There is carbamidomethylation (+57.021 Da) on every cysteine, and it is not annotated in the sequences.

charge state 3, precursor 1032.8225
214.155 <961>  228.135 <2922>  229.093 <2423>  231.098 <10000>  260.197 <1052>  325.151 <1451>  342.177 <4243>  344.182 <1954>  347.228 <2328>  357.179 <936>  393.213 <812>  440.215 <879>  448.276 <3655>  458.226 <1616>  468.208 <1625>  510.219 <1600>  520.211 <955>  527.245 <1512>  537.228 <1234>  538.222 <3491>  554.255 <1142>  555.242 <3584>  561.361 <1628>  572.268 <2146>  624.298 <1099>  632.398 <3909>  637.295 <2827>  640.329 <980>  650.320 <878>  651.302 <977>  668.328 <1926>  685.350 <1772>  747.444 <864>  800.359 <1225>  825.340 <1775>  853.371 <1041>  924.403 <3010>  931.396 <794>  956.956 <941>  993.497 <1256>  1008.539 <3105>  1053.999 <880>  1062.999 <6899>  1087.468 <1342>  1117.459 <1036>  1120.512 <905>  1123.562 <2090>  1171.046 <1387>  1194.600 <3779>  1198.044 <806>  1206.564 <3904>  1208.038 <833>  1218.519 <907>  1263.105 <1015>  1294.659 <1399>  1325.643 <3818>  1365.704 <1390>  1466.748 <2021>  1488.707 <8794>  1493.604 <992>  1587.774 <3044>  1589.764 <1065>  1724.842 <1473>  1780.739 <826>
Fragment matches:
260.197,y2 +LK
347.228,y3 +S
448.276,y4 +T
561.361,y5 +L
632.398,y6 +A
1008.539,y9 +NFD
1123.562,y10 +D
1194.600,y11 +A
1325.643,y12 +M
1488.707,y13 +Y
1587.774,y14 +V
1724.842,y15 +H
956.956,y17^2+ +ST
1062.999,y19^2+ +PD
1120.512,y20^2+ +D
1171.046,y21^2+ +T
1206.564,y22^2+ +A
1263.105,y23^2+ +I
231.098,b2 +TE
344.182,b3 +L
458.226,b4 +N
572.268,b5 +N
685.350,b6 +I
1053.999,y19-18^2+
1198.044,y22-17^2+
440.215,b4-18
554.255,b5-18
555.242,b5-17
668.328,b6-17
228.135,internal-LN
229.093,internal-NN
342.177,internal-LNN
357.179,internal-ELN
538.222,internal-PDSTH
637.295,internal-PDSTHV
Peptide call: TELNNIATDPDSTHVYMADNFDALTSLK - 99%
Mods: none
Chemical formula: C133H206N34O49S
Monoisotopic mass: 3095.4394 Da
Precursor error: +2.0 ppm
Intensity explained: 73%
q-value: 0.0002
Protein match: Uncharacterized protein (DPMN_176532, A0A9D4E9N2)
Protein's organism: Dreissena polymorpha
Observed mass: 3095.446 Da

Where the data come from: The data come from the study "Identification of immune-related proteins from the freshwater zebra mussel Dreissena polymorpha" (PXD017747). The sample is from Dreissena polymorpha. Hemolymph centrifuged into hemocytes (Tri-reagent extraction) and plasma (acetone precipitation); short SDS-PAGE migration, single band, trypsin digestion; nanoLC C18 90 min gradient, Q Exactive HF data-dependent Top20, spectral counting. Peptides were generated by digestion with trypsin. MS used: Q Exactive HF.